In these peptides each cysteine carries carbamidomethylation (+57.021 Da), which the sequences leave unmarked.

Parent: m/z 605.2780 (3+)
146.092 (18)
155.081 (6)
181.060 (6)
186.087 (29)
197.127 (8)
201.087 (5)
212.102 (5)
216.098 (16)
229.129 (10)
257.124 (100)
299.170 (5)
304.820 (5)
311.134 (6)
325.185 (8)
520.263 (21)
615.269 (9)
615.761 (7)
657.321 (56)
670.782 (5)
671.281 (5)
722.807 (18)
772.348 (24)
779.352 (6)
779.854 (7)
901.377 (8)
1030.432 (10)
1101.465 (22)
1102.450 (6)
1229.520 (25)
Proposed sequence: AGQLSQGAAEEDHGCRK
Reliability: secure, 99%
Monoisotopic mass: 1812.8173 Da | Mass error: -2.8 ppm | Intensity explained: 84% | Backbone bonds with an ion: 9 of 16 | Taxon: Homo sapiens | Neutral mass: 1812.812 Da
Annotation:
  186.087 internal GQ
  201.087 internal AE
  216.098 internal SQ
  229.129 a3
  257.124 b3
  299.170 internal GQL
  520.263 y4
  615.269 y11^2
  657.321 y5
  670.782 y12-NH3^2
  671.281 y12-NH3^2 isotope
  722.807 y13^2
  772.348 y6
  779.352 y14^2
  779.854 y14^2 isotope
  901.377 y7
  1030.432 y8
  1101.465 y9
  1229.520 y11

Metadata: Species sampled: Homo sapiens. Conditions of this sample: material: primary meningeal cells; extract: tryptic digest, total proteome. The peptides result from digestion with trypsin. Instrument for these spectra: Q Exactive HF.